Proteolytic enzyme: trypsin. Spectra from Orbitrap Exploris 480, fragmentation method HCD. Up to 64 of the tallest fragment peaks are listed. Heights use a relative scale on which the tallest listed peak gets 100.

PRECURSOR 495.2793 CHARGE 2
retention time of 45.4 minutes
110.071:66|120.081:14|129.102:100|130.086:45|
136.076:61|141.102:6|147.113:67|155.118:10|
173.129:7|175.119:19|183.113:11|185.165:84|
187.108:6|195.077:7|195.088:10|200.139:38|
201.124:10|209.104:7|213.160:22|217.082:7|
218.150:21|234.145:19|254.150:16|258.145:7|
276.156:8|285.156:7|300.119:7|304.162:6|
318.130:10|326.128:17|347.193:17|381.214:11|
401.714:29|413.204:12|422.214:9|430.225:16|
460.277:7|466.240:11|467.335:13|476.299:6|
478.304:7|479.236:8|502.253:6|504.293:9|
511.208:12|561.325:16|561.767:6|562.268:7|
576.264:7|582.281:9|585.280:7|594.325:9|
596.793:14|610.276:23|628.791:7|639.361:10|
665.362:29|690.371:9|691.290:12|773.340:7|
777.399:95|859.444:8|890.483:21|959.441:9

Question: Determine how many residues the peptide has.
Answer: The peptide is 9 residues long.

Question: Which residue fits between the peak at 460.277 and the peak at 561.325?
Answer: For a gap of 101.048, the match is threonine (T), with residue mass 101.048.

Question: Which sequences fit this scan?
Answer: VLSETLAEK (prob. 0.99)

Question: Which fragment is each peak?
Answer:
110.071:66 ?|120.081:14 ?|129.102:100 y1-H2O|130.086:45 y1-NH3|
136.076:61 ?|141.102:6 ?|147.113:67 y1|155.118:10 ?|
173.129:7 ?|175.119:19 ?|183.113:11 ?|185.165:84 a2|
187.108:6 ?|195.077:7 ?|195.088:10 ?|200.139:38 ?|
201.124:10 ?|209.104:7 ?|213.160:22 b2|217.082:7 ?|
218.150:21 ?|234.145:19 ?|254.150:16 ?|258.145:7 y2-H2O|
276.156:8 y2|285.156:7 ?|300.119:7 int. SET-H2O|304.162:6 ?|
318.130:10 int. SET|326.128:17 ?|347.193:17 y3|381.214:11 ?|
401.714:29 ?|413.204:12 ?|422.214:9 ?|430.225:16 ?|
460.277:7 y4|466.240:11 ?|467.335:13 ?|476.299:6 ?|
478.304:7 ?|479.236:8 ?|502.253:6 ?|504.293:9 ?|
511.208:12 ?|561.325:16 y5|561.767:6 ?|562.268:7 ?|
576.264:7 ?|582.281:9 ?|585.280:7 ?|594.325:9 ?|
596.793:14 ?|610.276:23 ?|628.791:7 ?|639.361:10 ?|
665.362:29 ?|690.371:9 y6|691.290:12 ?|773.340:7 ?|
777.399:95 y7|859.444:8 ?|890.483:21 y8|959.441:9 ?